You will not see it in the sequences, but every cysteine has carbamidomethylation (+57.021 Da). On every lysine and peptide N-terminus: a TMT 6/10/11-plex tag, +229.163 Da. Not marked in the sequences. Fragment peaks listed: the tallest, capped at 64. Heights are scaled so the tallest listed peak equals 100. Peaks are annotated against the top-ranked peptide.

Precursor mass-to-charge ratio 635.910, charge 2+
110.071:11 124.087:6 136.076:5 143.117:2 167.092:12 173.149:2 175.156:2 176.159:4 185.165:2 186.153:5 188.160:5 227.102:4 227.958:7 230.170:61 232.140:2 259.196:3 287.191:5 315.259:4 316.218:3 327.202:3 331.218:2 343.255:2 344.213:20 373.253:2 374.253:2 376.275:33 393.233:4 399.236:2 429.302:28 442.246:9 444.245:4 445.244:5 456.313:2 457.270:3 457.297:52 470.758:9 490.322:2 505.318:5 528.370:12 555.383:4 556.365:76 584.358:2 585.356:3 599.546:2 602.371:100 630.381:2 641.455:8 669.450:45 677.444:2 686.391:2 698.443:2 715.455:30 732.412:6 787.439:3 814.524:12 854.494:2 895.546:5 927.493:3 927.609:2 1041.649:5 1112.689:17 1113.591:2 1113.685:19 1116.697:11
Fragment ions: 227.102 [internal-PE] | 230.170 [whole tag] | 259.196 [a1] | 287.191 [b1] | 316.218 [a2] | 344.213 [b2] | 376.275 [y1] | 429.302 [a3] | 457.297 [b3] | 505.318 [y2] | 528.370 [a4] | 556.365 [b4] | 584.358 [y3-H2O] | 602.371 [y3] | 641.455 [a5] | 669.450 [b5] | 715.455 [y4] | 814.524 [y5] | 895.546 [b7] | 927.609 [y6]
First choice: GGIVLPEK [very strong, 99%]
Intensity explained: 71%
Bonds covered: 7 of 7
Precursor neutral mass: 1269.805 Da

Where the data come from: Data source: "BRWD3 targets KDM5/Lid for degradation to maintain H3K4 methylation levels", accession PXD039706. Source species: Drosophila melanogaster. Experimental condition: material: embryos; time: 18-24 h after egg laying; extract: anti-HA immunoprecipitation; mixed conditions: BRWD3-HA IP and Oregon-R control IP, 3 replicates each. Protease: trypsin. Instrument = Orbitrap Fusion; fragmentation = HCD.